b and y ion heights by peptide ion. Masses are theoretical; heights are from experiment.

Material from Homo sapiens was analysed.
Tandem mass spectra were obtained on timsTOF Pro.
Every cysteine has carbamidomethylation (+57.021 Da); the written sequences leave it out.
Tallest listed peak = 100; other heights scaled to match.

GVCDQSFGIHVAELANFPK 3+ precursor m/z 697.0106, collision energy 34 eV
244.166=39 "y2"
317.128=42 "b3"
391.234=28 "y3"
432.155=10 "b4"
494.777=43 "y9^2"
505.277=39 "y4"
563.306=36 "y10^2"
576.314=23 "y5"
647.245=17 "b6"
648.359=44 "y12^2"
689.398=30 "y6"
721.893=26 "y13^2"
757.359=61 "b14^2"
765.409=41 "y14^2"
818.441=28 "y7"
829.438=49 "y15^2"
849.899=56 "b16^2"
851.335=53 "b8"
886.952=100 "y16^2"
889.478=53 "y8"
923.433=17 "b17^2"
966.967=89 "y17^2"
988.546=46 "y9"
1125.605=7 "y10"
1238.689=7 "y11"
1295.711=39 "y12"

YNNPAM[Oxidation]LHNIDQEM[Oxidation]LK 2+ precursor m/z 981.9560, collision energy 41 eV
392.156=44 "b3"
536.275=82 "y4"
560.246=24 "b5"
664.333=39 "y5"
779.360=56 "y6"
892.444=11 "y7"
1184.552=100 "b10"

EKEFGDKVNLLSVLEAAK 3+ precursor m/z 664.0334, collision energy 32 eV
218.150=18 "y2"
289.187=24 "y3"
387.187=7 "b3"
415.753=10 "y8^2"
418.230=30 "y4"
524.259=25 "b9^2"
531.314=41 "y5"
534.256=25 "b4"
580.801=19 "b10^2"
591.277=14 "b5"
630.382=30 "y6"
637.343=14 "b11^2"
642.898=21 "y12^2"
680.859=14 "b12^2"
700.411=13 "y13^2"
706.304=14 "b6"
717.414=100 "y7"
728.922=13 "y14^2"
786.935=17 "b14^2"
802.456=17 "y15^2"
830.498=40 "y8"
834.399=27 "b7"
851.457=12 "b15^2"
866.978=15 "y16^2"
886.975=22 "b16^2"
933.468=18 "b8"
943.582=28 "y9"
1047.510=9 "b9"
1057.625=7 "y10"
1160.595=14 "b10"

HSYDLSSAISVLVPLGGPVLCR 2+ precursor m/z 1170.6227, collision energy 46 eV
335.150=26 "y2"
448.234=26 "y3"
503.188=50 "b4"
616.273=36 "b5"
644.355=89 "y5"
701.376=60 "y6"
703.305=53 "b6"
758.398=48 "y7"
861.374=53 "b8"
871.482=40 "y8"
968.535=100 "y9"
974.458=40 "b9"
1061.490=49 "b10"
1067.603=47 "y10"
1160.558=64 "b11"
1180.687=57 "y11"
1273.642=11 "b12"
1279.755=25 "y12"
1366.787=38 "y13"
1372.711=11 "b13"
1479.872=60 "y14"

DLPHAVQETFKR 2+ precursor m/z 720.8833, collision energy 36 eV
450.282=21 "y3"
534.267=100 "b5"
808.431=100 "y6"
890.437=17 "b8"
907.500=98 "y7"
978.537=100 "y8"

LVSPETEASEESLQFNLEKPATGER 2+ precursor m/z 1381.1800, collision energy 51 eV
361.183=43 "y3"
462.231=59 "y4"
627.335=41 "b6"
630.321=79 "y6"
756.377=55 "b7"
758.416=100 "y7"
827.415=36 "b8"
887.458=32 "y8"
1114.585=71 "y10"
1259.564=51 "b12"
1389.712=25 "y12"
1589.828=64 "y14"